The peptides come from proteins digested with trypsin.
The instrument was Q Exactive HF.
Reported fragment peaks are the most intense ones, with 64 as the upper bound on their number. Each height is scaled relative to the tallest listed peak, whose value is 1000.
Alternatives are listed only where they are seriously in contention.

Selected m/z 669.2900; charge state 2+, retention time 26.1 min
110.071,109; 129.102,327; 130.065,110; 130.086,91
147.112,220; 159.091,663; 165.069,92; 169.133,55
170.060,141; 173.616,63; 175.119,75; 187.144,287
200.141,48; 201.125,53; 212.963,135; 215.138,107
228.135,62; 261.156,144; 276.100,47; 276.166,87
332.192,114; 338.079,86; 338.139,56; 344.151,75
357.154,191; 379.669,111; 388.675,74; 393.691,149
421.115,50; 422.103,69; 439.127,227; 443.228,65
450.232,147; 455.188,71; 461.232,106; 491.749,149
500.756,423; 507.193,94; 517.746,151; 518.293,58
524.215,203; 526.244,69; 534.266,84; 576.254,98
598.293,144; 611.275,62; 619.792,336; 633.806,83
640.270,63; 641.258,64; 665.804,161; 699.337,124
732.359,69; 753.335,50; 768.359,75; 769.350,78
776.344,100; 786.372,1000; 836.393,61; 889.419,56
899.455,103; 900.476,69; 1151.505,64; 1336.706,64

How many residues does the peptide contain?
Its length is 11 residues.

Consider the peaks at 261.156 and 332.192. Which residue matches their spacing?
Observed 71.036, residue mass 71.037, matched to alanine (A).

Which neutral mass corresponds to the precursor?
In daltons, 1336.565, from (m/z − 1.00728) × 2.

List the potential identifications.
WC[+47.9847]TISTHEANK
Probability: 0.90

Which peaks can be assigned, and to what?
110.07 Imm-H, 129.10 y1-18, 130.09 y1-17, 147.11 y1, 159.09 Imm-W, 187.14 internal-TI-28, 201.13 internal-IS, 215.14 internal-TI, 261.16 y2, 332.19 y3, 338.08 b2, 393.69 y7^2, 421.12 b3-18, 439.13 b3, 443.23 y4-18, 450.23 y8^2, 455.19 internal-STHE, 461.23 y4, 491.75 y9-18^2, 500.76 y9^2, 576.25 y10^2, 598.29 y5, 699.34 y6, 768.36 y7-18, 769.35 y7-17, 786.37 y7, 899.46 y8, 1151.51 y10